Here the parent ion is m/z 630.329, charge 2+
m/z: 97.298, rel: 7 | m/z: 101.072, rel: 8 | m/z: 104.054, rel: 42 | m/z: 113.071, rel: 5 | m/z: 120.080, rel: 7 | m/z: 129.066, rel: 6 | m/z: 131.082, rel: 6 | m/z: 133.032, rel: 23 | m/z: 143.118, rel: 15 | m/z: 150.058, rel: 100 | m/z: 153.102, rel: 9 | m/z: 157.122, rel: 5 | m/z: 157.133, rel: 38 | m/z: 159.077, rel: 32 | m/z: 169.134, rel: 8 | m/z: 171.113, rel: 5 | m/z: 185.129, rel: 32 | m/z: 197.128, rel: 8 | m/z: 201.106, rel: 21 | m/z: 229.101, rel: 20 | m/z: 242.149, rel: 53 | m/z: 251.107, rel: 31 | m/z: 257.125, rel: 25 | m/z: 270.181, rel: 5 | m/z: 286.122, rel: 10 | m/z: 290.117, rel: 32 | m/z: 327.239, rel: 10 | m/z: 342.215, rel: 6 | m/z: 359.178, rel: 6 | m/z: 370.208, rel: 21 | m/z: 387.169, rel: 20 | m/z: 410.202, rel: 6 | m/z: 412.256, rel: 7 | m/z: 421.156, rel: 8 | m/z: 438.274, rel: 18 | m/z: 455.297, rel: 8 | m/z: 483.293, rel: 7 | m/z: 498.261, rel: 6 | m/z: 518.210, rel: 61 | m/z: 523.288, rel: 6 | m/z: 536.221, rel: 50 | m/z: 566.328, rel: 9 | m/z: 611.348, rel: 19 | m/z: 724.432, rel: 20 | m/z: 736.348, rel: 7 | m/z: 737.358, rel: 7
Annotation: y1 = 150.058, y2 = 251.107, y5 = 536.221, b2 = 185.129, b3 = 242.149, b5 = 412.256, b6 = 483.293, b7 = 611.348, b8 = 724.432, y3-H2O = 290.117, y4-H2O = 421.156, y5-H2O = 518.210, a2 = 157.133, a6 = 455.297, int AG = 129.066, int GT-CO = 131.082, int GL-CO = 143.118, int GT = 159.077, int GL = 171.113, int PM-CO = 201.106, int PM = 229.101, int GAQ = 257.125, int PMG = 286.122, int LGAQ = 370.208, int PMGT = 387.169, immonium Q = 101.072, immonium M = 104.054
First choice: LAGLGAQLPMGTM
Probability correct: 0.99
Runners-up: none in contention
Mods: none | Molecular formula: C54H94N14O16S2 | Monoisotopic mass: 1258.6414 Da | Share of listed intensity explained: 82% | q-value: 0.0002 | Protein match: DUF4139 domain-containing protein (CCNA_01090, A0A0H3C8L8) | Taxon: Caulobacter vibrioides | Termini: one end was not made by the enzyme | Residues the ladder does not order: L1-A2, L4-G5, P9-G11

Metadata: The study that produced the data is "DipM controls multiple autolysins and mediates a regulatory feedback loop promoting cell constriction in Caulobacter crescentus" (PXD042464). Sample from Caulobacter vibrioides. Conditions of this sample: strain: NA1000 derivative; material: cells; extract: anti-FLAG co-immunoprecipitation after formaldehyde crosslinking. Digestion was done with trypsin. Spectra were acquired by HCD fragmentation; the instrument was Q Exactive Plus.